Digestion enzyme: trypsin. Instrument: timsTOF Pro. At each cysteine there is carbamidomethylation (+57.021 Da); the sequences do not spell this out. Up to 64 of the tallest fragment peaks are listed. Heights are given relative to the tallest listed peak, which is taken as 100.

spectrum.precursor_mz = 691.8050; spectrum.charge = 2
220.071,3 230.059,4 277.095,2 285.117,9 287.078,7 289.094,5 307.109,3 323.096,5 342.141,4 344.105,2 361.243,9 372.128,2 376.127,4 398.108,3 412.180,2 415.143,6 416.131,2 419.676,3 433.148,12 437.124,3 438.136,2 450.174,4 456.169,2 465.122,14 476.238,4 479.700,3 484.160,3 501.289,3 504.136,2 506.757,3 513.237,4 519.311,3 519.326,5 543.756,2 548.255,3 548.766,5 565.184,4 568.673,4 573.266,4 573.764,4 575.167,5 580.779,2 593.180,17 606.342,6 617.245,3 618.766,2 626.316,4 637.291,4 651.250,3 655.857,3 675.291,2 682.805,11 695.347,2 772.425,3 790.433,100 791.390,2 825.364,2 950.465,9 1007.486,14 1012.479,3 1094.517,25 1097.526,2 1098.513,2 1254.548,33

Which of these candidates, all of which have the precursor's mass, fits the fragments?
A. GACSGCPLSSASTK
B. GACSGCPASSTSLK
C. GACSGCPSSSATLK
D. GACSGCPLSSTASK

GACSGCPSSSATLK, listed as C. Matching b and y ions: 9 for A, 9 for B, 12 for C and 9 for D.

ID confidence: 0.99
Peak annotations: 289.094 b(3); 361.243 y(3); 376.127 b(4); 415.143 b(5)-H2O; 433.148 b(5); 465.122 internal CSGC; 519.311 y(5); 565.184 a(6); 575.167 b(6)-H2O; 593.180 b(6); 606.342 y(6); 618.766 y(12)-H2O²⁺; 682.805 p-H2O²⁺; 772.425 y(8)-H2O; 790.433 y(8); 950.465 y(9); 1007.486 y(10); 1094.517 y(11); 1254.548 y(12)